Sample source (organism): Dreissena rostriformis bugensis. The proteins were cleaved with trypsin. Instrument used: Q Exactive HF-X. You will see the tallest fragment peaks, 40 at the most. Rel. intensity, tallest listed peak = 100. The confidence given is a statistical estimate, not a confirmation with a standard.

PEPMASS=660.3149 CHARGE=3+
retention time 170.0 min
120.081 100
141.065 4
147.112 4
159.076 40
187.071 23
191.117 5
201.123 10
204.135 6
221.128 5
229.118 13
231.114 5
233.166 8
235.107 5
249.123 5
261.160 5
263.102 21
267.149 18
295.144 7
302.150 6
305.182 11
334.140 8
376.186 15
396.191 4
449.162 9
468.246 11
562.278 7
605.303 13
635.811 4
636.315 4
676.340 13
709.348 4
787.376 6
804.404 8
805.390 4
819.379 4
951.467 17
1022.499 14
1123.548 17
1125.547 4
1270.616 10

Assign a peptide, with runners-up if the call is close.
#1 DAFDLFFTAFQAHYTGK	99%

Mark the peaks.
120.081 immonium F, 147.112 y1, 159.076 a2, 187.071 b2, 201.123 DL-CO internal, 204.135 y2, 221.128 FT-CO internal, 229.118 DL internal, 231.114 FT-H2O internal, 233.166 LF-CO internal, 235.107 FD-CO internal, 249.123 FT internal, 261.160 LF internal, 263.102 FD internal, 267.149 FF-CO internal, 295.144 FF internal, 305.182 y3, 334.140 b3, 376.186 FDL internal, 396.191 FFT internal, 449.162 b4, 468.246 y4, 562.278 y10++, 605.303 y5, 635.811 y11++, 636.315 y11++ isotope, 676.340 y6, 709.348 y12++, 787.376 y7-NH3, 804.404 y7, 951.467 y8, 1022.499 y9, 1123.548 y10, 1270.616 y11

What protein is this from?
NodB homology domain-containing protein (DPMN_078222, A0A9D3YNE7, Dreissena polymorpha), residues 244 to 260.

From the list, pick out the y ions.
y1, y2, y3, y4, y5, y6, y7, y8, y9, y10, y11 and y12.

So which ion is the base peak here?
m/z 120.081: immonium F, the immonium ion of phenylalanine.

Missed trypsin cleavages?
No missed cleavages.